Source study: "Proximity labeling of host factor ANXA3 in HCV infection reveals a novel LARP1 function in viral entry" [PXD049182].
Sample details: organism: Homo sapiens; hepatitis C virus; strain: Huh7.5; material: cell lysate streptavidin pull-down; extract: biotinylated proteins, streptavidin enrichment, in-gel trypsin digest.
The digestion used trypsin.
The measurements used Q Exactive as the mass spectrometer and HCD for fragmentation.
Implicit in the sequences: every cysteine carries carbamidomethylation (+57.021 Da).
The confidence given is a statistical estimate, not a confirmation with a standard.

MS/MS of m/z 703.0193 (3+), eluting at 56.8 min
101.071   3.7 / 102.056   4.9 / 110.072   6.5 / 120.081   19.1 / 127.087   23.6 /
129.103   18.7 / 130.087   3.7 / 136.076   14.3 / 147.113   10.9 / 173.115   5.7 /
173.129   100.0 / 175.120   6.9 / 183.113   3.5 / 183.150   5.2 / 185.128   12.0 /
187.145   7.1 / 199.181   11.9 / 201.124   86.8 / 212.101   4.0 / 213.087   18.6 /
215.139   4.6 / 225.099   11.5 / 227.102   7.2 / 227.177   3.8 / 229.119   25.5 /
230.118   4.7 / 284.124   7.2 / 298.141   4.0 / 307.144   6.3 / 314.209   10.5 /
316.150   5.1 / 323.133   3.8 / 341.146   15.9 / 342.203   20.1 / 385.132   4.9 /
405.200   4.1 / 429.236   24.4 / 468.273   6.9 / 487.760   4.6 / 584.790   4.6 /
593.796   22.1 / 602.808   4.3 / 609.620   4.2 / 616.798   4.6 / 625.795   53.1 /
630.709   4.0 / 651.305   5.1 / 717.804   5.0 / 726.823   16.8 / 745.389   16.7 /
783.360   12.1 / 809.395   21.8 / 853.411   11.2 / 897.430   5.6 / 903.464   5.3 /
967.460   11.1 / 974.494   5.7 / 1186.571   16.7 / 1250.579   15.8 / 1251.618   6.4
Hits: {"SLLDIISDPDAGTPEDK[Label:13C(6)15N(2)]M[Oxidation]R[Label:13C(6)15N(4)]": 0.99}
Mods: a heavy SILAC label on K17, oxidation on M18 and a heavy SILAC label on R19
Molecular formula: C75[13C]12H145N17[15N]6O34S
Precursor error: +4.3 ppm
Intensity explained: 68%
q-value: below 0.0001
Precursor neutral mass: 2106.036 Da
Fragment matches: imm. E at 102.056; a2 at 173.129; b2-H2O at 183.113; y1 at 185.128; int. LL-CO at 199.181; b2 at 201.124; int. DP at 213.087; int. PE at 227.102; int. LL at 227.177; int. LD at 229.119; int. PDA at 284.124; int. ISD-H2O at 298.141; b3 at 314.209; int. ISD at 316.150; int. PDAG at 341.146; int. LLD at 342.203; y6^2 at 405.200; b4 at 429.236; y3 at 468.273; y11-CH4SO^2 at 593.796; y11-H2O^2 at 616.798; y11^2 at 625.795; y13^2 at 726.823; y14^2 at 783.360; y6 at 809.395; y16^2 at 897.430; y8-CH4SO at 903.464; y8 at 967.460; y11 at 1250.579